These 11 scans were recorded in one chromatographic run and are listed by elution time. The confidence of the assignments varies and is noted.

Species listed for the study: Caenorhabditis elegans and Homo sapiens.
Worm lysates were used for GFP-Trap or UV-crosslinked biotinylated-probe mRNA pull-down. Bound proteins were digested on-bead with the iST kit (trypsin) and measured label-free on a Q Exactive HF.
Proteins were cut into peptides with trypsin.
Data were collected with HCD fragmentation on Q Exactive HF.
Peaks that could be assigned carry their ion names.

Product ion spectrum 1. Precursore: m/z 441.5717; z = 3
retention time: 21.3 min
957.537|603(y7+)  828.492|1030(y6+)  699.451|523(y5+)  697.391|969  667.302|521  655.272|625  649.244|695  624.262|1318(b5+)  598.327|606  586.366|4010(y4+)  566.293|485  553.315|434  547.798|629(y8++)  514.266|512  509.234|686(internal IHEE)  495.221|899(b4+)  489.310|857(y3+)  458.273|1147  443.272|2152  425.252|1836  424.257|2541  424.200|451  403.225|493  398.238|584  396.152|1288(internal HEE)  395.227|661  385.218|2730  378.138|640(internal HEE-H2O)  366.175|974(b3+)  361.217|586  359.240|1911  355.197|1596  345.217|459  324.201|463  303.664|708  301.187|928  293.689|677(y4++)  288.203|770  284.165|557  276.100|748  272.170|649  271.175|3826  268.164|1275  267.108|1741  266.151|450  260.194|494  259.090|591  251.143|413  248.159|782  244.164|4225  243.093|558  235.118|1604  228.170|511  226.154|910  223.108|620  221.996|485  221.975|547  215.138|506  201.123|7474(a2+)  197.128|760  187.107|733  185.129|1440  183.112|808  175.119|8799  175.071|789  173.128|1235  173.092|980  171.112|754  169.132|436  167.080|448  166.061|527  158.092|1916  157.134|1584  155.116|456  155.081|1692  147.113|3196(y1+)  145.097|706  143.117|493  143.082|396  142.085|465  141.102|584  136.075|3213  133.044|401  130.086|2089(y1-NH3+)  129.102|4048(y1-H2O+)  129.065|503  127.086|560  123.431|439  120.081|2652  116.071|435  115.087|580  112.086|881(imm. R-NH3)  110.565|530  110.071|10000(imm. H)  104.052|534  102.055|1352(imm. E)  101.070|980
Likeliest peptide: DIHEELPK[Carboxymethyl]RK [leaning]
Neutral mass: 1321.693 Da

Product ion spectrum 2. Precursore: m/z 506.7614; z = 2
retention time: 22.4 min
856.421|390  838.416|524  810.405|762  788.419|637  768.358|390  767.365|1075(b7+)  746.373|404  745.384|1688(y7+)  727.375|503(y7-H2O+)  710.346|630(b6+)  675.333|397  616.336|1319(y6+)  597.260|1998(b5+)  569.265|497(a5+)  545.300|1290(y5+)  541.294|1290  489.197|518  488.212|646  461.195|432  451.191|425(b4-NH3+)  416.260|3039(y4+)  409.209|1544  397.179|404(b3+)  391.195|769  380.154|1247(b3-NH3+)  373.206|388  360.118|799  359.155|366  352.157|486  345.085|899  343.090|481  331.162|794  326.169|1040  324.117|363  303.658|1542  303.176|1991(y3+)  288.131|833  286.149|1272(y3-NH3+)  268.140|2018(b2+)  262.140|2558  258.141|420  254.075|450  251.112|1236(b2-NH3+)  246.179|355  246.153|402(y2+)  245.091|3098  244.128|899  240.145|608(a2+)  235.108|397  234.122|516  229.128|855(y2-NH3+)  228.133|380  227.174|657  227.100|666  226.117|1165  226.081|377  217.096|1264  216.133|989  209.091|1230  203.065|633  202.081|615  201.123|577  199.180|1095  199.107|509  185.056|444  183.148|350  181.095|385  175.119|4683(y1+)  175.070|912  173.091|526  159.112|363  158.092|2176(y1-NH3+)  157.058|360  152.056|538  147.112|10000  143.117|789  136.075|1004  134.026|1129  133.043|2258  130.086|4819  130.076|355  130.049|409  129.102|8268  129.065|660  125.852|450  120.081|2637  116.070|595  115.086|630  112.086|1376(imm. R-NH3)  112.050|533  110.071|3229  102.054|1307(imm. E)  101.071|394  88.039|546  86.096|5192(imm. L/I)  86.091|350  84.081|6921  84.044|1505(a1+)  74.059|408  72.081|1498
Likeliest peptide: E[Dehydrated]REAELGAR [fairly confident]
PTMs: dehydration on E1; Precursor error: -1.5 ppm; Neutral mass: 1011.508 Da; Order not fixed by the main ion series: E1-R2

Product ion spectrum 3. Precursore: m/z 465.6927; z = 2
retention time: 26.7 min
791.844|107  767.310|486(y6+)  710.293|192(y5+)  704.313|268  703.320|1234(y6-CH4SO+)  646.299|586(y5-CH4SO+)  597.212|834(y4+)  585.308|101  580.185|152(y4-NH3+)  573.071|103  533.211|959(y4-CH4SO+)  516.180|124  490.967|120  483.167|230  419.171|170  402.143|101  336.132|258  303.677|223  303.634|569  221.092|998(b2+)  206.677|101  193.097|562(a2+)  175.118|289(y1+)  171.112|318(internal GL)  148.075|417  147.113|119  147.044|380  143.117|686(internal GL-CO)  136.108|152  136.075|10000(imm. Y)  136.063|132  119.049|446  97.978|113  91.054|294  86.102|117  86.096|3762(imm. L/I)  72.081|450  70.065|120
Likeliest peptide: YGLN[Deamidated]M[Oxidation]C[Carbamidomethyl]R [tentative]
Neutral mass: 929.371 Da

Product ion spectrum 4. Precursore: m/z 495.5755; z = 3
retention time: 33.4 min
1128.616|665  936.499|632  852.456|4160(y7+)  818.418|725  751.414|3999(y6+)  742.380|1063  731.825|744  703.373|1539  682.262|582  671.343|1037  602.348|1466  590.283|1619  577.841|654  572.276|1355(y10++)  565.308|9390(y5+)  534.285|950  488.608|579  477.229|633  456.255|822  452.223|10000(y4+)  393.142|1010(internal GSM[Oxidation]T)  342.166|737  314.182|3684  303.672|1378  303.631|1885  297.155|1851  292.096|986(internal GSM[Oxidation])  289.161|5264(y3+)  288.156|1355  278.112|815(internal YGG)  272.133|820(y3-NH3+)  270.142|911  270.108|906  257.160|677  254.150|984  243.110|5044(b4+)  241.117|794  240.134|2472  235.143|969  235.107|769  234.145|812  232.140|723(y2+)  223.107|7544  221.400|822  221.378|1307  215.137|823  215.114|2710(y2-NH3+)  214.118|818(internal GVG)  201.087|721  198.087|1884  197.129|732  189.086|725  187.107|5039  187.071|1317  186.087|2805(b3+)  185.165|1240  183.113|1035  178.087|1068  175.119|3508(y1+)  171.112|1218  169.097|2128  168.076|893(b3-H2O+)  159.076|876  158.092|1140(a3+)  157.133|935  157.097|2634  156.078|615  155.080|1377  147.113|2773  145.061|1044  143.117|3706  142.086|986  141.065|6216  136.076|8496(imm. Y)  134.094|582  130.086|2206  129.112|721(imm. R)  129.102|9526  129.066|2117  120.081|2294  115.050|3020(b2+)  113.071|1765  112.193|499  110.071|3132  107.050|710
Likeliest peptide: GGAGVGSM[Oxidation]TK[Carboxymethyl]IYGGR [leaning]
Neutral mass: 1483.705 Da

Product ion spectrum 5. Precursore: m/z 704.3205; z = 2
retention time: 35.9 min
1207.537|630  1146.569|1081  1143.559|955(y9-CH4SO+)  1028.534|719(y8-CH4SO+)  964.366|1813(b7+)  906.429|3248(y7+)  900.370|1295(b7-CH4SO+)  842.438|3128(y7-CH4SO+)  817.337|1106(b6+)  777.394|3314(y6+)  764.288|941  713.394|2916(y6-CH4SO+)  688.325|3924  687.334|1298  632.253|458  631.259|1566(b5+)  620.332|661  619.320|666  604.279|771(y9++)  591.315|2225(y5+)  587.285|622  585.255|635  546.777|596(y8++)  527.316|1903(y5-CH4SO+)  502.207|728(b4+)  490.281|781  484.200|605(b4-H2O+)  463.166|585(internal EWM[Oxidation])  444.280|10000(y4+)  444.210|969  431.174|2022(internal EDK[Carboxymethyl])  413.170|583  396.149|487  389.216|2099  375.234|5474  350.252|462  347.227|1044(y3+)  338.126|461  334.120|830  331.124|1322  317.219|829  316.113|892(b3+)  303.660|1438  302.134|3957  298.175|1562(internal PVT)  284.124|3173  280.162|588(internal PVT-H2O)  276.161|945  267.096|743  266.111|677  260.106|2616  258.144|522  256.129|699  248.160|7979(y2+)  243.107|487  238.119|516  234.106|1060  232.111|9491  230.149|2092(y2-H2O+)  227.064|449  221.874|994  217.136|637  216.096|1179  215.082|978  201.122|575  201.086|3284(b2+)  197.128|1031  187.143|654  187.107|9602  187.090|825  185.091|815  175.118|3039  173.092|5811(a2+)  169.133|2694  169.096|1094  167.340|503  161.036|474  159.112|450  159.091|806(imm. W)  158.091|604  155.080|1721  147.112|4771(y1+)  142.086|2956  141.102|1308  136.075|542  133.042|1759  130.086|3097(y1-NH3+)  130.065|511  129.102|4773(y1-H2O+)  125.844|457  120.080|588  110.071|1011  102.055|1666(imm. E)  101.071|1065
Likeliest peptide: AEDK[Carboxymethyl]EWM[Oxidation]PVTK [leaning]
Neutral mass: 1406.626 Da

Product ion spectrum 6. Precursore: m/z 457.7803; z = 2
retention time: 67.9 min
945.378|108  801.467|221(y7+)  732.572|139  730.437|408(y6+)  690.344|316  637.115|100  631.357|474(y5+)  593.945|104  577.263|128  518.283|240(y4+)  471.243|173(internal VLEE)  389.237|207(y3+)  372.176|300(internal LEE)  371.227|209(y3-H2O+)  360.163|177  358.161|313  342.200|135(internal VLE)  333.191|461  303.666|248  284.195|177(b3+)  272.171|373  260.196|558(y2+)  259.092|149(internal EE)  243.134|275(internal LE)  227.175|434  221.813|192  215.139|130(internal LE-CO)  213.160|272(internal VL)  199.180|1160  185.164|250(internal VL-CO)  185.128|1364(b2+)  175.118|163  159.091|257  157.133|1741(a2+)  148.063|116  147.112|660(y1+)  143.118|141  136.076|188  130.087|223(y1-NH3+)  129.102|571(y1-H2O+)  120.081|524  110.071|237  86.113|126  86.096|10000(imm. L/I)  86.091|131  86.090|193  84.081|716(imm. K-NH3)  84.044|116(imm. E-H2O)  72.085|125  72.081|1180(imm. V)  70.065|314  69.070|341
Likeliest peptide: IAVLEELK [confident]
PTMs: none; Precursor error: -2.6 ppm; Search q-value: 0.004; Organism: Homo sapiens; Neutral mass: 913.546 Da; Order not fixed by the main ion series: none

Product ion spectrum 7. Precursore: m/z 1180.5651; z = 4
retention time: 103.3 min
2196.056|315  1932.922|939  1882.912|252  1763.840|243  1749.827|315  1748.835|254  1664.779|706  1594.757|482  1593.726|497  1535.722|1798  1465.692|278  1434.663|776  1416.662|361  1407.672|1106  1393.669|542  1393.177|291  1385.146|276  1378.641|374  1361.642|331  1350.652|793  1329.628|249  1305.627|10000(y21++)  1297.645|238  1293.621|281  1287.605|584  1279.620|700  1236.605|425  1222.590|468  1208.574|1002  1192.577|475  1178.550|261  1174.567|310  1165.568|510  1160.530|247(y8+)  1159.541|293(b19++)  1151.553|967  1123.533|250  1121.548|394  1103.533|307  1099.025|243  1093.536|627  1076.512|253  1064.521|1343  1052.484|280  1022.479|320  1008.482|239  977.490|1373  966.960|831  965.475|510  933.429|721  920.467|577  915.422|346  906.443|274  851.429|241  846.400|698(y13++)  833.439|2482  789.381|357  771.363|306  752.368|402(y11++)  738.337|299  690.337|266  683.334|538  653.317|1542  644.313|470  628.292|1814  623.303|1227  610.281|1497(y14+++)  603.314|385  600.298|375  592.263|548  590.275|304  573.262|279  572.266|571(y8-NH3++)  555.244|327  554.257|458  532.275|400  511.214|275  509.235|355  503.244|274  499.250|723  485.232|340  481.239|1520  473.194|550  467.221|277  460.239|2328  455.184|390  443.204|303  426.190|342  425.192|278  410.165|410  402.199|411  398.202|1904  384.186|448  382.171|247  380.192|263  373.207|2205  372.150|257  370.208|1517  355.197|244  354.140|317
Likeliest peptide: FEPWSKLVPQFEFDPEMPLQAC[Carbamidomethyl]LVHTSETIRVC[Carbamidomethyl]YFMER selected as M+2 [tentative]
Neutral mass: 4718.231 Da (M+2 peak)

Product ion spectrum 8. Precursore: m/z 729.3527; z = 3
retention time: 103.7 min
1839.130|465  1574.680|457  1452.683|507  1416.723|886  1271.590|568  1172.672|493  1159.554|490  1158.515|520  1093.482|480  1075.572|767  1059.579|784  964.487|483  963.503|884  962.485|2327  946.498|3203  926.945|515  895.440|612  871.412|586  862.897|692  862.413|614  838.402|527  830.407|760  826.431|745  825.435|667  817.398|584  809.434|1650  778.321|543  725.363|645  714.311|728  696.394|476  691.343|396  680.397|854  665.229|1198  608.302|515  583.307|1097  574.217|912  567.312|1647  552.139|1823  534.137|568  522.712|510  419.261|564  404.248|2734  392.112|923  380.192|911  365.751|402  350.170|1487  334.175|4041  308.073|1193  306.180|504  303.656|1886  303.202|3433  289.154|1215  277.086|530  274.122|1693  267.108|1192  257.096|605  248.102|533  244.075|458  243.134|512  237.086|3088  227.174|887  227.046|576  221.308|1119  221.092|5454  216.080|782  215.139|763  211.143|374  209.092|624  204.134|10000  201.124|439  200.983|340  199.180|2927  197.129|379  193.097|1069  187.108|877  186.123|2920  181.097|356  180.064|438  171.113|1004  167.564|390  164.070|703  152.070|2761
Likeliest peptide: none found
Neutral mass: 2185.036 Da

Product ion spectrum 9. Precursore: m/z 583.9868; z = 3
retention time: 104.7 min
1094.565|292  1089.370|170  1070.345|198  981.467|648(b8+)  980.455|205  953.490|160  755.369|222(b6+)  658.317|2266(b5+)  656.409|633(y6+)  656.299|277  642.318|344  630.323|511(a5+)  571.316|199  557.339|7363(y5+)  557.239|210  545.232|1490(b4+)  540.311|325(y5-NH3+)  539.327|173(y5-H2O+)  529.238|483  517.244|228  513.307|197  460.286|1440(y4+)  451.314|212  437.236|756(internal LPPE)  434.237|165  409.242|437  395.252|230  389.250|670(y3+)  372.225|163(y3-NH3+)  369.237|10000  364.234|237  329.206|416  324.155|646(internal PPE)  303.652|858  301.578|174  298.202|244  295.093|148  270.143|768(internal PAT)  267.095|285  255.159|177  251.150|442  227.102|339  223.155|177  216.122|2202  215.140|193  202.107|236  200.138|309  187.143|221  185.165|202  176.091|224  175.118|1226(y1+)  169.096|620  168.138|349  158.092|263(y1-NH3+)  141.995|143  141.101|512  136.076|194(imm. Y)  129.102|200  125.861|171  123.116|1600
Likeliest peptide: DYLH[Oxidation]LPPEIVPATLR [tentative]; or DYLHLP[Oxidation]PEIVPATLR [doubtful]
The doubt is over which residue is modified.
Neutral mass: 1748.939 Da

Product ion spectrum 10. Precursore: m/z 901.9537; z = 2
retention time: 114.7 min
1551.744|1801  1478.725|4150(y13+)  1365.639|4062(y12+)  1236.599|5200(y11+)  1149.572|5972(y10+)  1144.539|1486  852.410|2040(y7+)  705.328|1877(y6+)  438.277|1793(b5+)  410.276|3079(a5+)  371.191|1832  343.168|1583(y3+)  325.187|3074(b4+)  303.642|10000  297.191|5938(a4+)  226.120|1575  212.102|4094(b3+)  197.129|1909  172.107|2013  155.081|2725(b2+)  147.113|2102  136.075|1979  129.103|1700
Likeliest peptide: GPGLLESPSIFNFTAD[Dehydrated]R [leaning]; or GPGLLESPSIFNFT[Dehydrated]ADR [doubtful]
The doubt is over which residue is modified.
Organism: Homo sapiens; Neutral mass: 1801.893 Da

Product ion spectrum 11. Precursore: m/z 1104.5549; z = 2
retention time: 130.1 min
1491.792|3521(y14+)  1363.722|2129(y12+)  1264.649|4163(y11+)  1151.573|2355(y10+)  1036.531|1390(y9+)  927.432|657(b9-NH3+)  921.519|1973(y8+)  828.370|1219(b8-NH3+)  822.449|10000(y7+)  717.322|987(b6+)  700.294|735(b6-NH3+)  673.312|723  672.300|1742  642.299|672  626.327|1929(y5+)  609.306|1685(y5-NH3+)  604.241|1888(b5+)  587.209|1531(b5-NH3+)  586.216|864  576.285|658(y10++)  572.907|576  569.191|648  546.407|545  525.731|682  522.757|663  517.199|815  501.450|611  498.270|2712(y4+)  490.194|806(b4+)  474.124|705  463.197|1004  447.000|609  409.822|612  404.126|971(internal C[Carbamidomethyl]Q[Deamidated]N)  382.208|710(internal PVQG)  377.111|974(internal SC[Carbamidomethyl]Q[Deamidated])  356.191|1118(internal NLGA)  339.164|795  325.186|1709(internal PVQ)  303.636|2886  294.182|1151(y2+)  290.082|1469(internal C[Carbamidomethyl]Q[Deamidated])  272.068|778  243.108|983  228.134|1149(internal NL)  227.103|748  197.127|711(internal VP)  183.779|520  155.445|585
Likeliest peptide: LSC[Carbamidomethyl]Q[Deamidated]NLGAVLDDVPVQGFFK [fairly confident]; or LSC[Carbamidomethyl]QN[Deamidated]LGAVLDDVPVQGFFK [doubtful]
The doubt is over which residue is modified.
PTMs: carbamidomethylation on C3 and deamidation on Q4; Precursor error: +0.9 ppm; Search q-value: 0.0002; Organism: Homo sapiens; Neutral mass: 2207.095 Da; Order not fixed by the main ion series: L1-Q4, G7-A8, P14-V15, G17-F18, F19-K20